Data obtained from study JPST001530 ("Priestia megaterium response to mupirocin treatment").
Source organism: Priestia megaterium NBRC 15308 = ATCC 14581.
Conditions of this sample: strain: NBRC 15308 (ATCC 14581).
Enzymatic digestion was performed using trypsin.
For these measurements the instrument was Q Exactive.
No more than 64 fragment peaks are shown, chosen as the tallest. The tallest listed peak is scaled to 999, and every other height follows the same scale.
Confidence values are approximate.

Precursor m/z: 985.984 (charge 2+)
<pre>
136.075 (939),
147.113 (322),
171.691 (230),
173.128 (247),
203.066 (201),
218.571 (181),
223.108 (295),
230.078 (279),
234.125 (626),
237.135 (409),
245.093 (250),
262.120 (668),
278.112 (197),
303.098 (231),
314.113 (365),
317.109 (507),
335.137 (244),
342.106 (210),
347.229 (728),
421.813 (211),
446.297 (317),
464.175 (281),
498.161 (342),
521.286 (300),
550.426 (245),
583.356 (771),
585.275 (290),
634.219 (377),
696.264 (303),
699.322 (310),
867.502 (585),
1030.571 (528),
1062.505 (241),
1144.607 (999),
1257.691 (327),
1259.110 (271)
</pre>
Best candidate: SDNFSYINYGNLHVSLK
Match confidence: 0.99
Next best: none found
Modified residues: none
Theoretical neutral mass: 1969.9534 Da
Explained intensity: 67%
Bonds covered: 11 of 16
Protein match: Nucleotide sugar dehydrogenase family protein (BG04_3410, A0A0B6ADF6)
Location: 403-419
Matched peaks: 136.075 immonium Y, 147.113 y1, 203.066 b2, 230.078 DN internal, 234.125 NF-CO internal, 237.135 HV internal, 262.120 NF internal, 278.112 NY internal, 317.109 b3, 335.137 NYG internal, 347.229 y3, 446.297 y4, 464.175 b4, 583.356 y5, 696.264 b6-H2O, 867.502 y8, 1030.571 y9, 1144.607 y10, 1257.691 y11